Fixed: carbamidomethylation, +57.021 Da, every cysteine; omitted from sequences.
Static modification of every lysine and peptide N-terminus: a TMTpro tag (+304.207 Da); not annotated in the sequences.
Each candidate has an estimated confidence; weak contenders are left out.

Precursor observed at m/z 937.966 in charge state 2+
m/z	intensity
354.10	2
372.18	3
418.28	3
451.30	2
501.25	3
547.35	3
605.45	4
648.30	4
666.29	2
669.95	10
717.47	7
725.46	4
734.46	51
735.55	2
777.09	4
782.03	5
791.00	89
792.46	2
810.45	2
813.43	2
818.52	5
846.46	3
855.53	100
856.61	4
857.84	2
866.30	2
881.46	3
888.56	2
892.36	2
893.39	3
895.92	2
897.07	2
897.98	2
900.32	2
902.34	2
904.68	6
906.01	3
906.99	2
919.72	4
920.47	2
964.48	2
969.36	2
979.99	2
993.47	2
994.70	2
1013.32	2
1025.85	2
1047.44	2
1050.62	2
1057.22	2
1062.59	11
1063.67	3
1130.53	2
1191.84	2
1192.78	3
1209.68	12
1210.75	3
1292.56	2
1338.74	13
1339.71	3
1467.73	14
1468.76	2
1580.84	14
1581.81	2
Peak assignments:
m/z 666.29: y5
m/z 418.28: b1
m/z 547.35: b2
m/z 717.47: b4
m/z 818.52: b5
m/z 1062.59: b7
m/z 1209.68: b8
m/z 1338.74: b9
m/z 1467.73: b10
m/z 1580.84: b11
m/z 648.30: y5-H2O
m/z 1063.67: b7 13C
m/z 1210.75: b8 13C
m/z 1339.71: b9 13C
m/z 1468.76: b10 13C
m/z 1581.81: b11 13C
Putative IDs:
#1 LEGLTDEFEELEF (0.99)
Modifications: only the fixed ones
Molecular formula: C79[13C]7H128N14[15N]2O30
Calculated mass: 1873.9158 Da
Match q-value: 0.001
Protein's organism: Homo sapiens
Observed mass: 1873.917 Da
Stretches of unproven order: G3-L4, D6-E7, E12-F13

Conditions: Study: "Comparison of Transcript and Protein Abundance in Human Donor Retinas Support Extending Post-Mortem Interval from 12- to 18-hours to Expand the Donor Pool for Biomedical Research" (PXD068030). In terms of species, the sample is from Homo sapiens. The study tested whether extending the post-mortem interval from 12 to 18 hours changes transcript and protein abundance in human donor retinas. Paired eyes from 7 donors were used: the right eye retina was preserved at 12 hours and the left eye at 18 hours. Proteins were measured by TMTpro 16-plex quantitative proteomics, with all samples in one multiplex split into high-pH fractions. The sample: material: retina (macular punch inferior to fovea); mixed in multiplex: post-mortem interval 12 h and 18 h, 7 donors; fraction: high pH fraction 20% acetonitrile. Protease: trypsin. Which instrument and fragmentation? Orbitrap Eclipse and CID. Fragment tolerance: 0.5 m/z.